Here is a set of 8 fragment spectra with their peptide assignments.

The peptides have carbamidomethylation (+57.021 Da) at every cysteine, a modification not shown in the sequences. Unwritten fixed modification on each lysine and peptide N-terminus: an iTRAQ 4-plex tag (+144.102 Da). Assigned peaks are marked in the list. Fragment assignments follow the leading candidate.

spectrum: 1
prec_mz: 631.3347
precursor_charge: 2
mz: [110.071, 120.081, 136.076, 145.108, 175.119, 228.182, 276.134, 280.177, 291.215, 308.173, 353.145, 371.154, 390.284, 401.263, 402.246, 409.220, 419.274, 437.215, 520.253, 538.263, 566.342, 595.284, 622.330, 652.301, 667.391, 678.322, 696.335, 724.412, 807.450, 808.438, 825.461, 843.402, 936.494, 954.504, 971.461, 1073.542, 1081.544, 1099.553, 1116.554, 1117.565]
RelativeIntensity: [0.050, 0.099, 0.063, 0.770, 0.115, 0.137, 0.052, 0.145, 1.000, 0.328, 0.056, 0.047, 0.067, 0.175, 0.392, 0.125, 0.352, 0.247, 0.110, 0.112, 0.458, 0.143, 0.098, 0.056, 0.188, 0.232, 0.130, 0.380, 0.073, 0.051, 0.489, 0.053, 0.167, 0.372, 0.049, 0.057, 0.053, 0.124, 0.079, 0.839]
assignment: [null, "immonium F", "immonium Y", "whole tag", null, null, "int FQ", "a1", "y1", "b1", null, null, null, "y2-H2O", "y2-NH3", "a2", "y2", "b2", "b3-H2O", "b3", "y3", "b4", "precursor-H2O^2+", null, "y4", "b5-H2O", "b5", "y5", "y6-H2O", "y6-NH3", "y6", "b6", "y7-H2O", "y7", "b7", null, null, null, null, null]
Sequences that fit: {"YETGTFQK": 0.99}
Mods: only the fixed ones
Formula: C52[13C]6H88N12[15N]2O17
Calculated mass: 1260.6594 Da
Taxon: Mus musculus

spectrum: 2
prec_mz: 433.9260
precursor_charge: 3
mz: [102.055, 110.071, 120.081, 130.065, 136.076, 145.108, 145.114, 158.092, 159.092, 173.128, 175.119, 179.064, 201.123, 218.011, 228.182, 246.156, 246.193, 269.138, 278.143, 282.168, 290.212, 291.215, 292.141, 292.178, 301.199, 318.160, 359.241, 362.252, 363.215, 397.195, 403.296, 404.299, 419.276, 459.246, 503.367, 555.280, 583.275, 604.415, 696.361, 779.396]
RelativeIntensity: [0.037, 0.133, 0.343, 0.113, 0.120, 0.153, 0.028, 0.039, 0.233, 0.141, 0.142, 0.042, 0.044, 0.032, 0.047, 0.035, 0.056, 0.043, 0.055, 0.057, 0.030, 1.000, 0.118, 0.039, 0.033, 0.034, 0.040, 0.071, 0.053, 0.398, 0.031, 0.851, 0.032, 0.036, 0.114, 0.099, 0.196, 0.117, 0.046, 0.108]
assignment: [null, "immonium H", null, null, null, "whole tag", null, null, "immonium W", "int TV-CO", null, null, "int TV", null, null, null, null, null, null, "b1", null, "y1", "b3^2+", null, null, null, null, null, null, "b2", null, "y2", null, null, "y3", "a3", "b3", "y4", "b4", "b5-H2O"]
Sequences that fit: {"HDWLTVLK": 0.99}
Mods: only the fixed ones
Formula: C56[13C]6H98N14[15N]2O14
Calculated mass: 1298.7590 Da
Taxon: Mus musculus

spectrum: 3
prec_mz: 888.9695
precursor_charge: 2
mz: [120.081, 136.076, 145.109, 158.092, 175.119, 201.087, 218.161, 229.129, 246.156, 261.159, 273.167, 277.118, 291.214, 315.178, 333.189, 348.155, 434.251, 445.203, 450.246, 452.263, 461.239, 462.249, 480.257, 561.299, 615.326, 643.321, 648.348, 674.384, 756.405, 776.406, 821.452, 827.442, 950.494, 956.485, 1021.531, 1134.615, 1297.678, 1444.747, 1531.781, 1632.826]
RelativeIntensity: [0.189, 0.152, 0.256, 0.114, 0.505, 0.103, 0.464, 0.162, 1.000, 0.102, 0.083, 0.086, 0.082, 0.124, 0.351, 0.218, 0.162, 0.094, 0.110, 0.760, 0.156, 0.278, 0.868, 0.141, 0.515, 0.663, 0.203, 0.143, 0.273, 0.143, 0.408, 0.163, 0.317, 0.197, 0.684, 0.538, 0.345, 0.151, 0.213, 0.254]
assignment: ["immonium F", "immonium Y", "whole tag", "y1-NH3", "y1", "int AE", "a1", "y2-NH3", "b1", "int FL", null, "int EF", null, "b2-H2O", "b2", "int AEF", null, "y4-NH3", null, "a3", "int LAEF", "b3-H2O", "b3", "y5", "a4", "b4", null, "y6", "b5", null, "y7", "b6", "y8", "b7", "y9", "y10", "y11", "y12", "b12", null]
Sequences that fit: {"TSFYLAEFLVSEAR": 0.99}
Mods: only the fixed ones
Formula: C80[13C]3H125N18[15N]O24
Calculated mass: 1775.9216 Da
Taxon: Mus musculus

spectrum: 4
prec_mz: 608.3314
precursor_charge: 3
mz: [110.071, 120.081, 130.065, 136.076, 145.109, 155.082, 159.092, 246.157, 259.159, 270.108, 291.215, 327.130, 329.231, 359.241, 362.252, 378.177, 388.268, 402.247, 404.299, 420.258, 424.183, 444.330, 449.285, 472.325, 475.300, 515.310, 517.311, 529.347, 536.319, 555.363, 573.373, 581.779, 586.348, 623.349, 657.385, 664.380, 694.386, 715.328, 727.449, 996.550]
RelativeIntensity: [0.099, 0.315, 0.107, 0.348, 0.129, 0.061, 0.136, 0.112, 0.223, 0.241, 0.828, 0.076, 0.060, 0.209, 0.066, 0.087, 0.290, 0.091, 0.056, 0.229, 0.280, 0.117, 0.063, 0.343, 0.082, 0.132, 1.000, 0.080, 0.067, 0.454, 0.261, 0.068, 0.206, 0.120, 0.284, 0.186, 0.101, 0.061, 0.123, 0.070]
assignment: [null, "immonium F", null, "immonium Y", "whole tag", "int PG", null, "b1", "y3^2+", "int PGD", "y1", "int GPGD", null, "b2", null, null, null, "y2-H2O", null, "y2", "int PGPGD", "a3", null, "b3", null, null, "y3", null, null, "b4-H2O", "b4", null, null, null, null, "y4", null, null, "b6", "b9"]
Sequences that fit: {"TLLTPGPGDYFPEK": 0.99}
Mods: only the fixed ones
Formula: C80[13C]6H131N17[15N]2O24
Calculated mass: 1821.9756 Da
Taxon: Mus musculus

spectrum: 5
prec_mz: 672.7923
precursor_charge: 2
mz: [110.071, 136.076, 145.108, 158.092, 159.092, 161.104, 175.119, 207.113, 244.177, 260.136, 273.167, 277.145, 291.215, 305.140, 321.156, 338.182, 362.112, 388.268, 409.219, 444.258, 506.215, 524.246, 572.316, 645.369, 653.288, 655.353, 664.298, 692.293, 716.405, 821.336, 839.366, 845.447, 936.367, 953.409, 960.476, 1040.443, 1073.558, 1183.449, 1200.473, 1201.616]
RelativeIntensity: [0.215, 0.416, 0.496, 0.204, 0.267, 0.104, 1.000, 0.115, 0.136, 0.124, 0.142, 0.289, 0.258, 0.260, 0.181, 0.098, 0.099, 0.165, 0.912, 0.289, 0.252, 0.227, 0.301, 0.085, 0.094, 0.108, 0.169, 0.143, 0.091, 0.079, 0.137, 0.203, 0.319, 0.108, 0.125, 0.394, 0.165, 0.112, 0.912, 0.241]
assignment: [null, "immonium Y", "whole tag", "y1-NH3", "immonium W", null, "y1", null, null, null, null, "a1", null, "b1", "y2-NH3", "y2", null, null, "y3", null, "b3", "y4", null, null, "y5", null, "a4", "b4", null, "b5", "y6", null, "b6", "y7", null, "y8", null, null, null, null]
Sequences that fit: {"CSNWEDAYR": 0.99}
Mods: only the fixed ones
Formula: C54[13C]3H81N16[15N]O19S
Calculated mass: 1343.5686 Da
Taxon: Mus musculus

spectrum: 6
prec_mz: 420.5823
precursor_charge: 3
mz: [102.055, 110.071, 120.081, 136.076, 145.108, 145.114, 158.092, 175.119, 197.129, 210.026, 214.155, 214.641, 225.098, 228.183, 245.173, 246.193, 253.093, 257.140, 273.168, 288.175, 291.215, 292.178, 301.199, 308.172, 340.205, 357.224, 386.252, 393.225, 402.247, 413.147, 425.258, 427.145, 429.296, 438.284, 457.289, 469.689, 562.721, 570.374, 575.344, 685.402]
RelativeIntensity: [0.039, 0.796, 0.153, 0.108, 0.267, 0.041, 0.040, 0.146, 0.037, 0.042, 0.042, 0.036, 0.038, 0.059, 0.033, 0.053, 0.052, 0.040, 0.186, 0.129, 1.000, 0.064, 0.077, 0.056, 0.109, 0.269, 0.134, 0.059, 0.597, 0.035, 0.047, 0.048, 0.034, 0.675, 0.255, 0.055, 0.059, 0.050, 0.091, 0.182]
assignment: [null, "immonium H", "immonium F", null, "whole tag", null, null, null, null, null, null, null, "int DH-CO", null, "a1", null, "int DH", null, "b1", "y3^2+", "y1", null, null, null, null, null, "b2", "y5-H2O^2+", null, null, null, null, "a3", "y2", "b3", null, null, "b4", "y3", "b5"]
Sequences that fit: {"QLALDHFK": 0.99}
Mods: only the fixed ones
Formula: C53[13C]6H94N14[15N]2O14
Calculated mass: 1258.7277 Da
Taxon: Mus musculus

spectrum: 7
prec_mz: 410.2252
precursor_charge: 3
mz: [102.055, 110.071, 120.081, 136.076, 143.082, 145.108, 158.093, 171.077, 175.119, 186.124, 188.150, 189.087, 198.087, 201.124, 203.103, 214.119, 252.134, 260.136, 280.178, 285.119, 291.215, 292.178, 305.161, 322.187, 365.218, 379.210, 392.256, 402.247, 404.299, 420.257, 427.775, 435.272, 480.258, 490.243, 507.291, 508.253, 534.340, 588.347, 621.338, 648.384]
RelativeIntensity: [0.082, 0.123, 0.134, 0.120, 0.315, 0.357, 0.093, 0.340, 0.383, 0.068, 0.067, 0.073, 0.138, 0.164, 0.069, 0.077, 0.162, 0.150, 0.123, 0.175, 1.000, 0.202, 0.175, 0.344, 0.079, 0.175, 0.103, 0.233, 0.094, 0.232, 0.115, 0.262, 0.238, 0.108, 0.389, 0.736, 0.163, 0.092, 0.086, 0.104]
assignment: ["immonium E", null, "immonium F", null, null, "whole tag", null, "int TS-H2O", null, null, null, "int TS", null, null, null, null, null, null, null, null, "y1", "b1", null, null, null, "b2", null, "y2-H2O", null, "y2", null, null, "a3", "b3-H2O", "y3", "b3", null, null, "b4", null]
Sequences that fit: {"FSELTSEK": 0.99}
Mods: only the fixed ones
Formula: C49[13C]6H89N11[15N]2O18
Calculated mass: 1227.6591 Da
Taxon: Mus musculus

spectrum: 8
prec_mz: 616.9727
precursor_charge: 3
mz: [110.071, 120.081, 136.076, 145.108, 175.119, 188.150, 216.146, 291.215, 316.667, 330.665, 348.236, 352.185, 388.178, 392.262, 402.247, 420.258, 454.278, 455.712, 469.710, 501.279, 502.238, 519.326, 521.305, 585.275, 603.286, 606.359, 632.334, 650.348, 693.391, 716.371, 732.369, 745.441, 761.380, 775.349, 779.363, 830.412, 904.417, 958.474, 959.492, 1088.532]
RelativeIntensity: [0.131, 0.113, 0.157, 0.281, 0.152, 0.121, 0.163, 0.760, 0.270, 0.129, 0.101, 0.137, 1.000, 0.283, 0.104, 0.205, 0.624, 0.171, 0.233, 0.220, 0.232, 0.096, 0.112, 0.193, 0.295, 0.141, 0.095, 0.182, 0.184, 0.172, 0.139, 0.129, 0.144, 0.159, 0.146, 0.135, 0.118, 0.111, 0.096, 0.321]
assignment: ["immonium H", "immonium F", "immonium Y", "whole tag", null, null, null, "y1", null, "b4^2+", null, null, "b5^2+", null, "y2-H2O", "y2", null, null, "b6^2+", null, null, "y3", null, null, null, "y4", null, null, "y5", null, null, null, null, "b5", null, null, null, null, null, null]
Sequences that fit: {"YQSHDYAFSSVEK": 0.99}
Mods: only the fixed ones
Formula: C78[13C]6H121N19[15N]2O26
Calculated mass: 1847.8934 Da
Taxon: Mus musculus

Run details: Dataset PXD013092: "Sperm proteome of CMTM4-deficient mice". Sample from Mus musculus. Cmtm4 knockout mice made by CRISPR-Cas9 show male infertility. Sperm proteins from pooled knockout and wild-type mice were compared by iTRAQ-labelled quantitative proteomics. Experimental condition: material: sperm; itraq mix: Cmtm4 knockout and wild type. The protein sample was treated with trypsin for digestion. Data acquired on Q Exactive.